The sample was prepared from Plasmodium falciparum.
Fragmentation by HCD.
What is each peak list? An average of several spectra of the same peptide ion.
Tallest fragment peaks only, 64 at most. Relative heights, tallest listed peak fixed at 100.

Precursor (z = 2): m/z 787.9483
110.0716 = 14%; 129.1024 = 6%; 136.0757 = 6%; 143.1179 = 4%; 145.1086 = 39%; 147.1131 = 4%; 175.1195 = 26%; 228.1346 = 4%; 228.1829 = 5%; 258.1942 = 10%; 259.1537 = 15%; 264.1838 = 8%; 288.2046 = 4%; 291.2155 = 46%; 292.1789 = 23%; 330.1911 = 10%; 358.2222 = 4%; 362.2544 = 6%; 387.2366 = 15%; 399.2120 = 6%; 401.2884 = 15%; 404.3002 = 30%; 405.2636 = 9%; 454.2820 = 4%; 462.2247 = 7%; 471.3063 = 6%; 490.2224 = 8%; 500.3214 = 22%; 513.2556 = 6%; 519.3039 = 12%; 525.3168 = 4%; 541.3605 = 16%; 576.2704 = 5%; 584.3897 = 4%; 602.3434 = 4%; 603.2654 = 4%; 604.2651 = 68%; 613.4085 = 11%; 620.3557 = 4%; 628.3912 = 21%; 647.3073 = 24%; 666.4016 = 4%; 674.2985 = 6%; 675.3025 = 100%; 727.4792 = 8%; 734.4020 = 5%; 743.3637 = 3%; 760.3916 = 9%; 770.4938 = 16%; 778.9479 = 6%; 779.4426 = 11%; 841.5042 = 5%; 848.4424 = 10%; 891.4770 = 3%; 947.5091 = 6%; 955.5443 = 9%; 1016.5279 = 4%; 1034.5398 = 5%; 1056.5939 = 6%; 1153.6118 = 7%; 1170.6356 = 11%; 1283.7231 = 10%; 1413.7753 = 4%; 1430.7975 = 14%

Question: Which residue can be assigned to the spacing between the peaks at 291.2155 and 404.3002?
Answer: The residue matching the gap of 113.0847 is leucine or isoleucine (L/I), residue mass 113.0841.

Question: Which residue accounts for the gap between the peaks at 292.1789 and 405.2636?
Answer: Observed difference: 113.0847. Matching residue: leucine or isoleucine (L/I). Residue mass: 113.0841.

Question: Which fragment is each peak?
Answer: 291.2155: y1+ +K[iTRAQ4plex] | 404.3002: y2+ +L | 541.3605: y3+ +H | 628.3912: y4+ +S | 841.5042: y6+ +NV | 955.5443: y7+ +N | 1056.5939: y8+ +T | 1170.6356: y9+ +N | 1283.7231: y10+ +I | 292.1789: b1+ +[iTRAQ4plex]-F | 405.2636: b2+ +I | 519.3039: b3+ +N | 620.3557: b4+ +T | 734.4020: b5+ +N | 848.4424: b6+ +N | 947.5091: b7+ +V | 1034.5398: b8+ +S | 602.3434: b4-H2O+ | 1016.5279: b8-H2O+ | 264.1838: a1+ | 778.9479: precursor-H2O++ | 779.4426: precursor-NH3++ | 110.0716: imm. H | 145.1086: whole tag

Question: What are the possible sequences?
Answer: [iTRAQ4plex]-FINTNNVSHLK[iTRAQ4plex]
Posterior probability: 0.99

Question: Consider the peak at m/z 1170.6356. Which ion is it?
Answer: The peak at m/z 1170.6356 is the ion y9+, which here means the last 9 residues (NTNNVSHLK), charge 1+.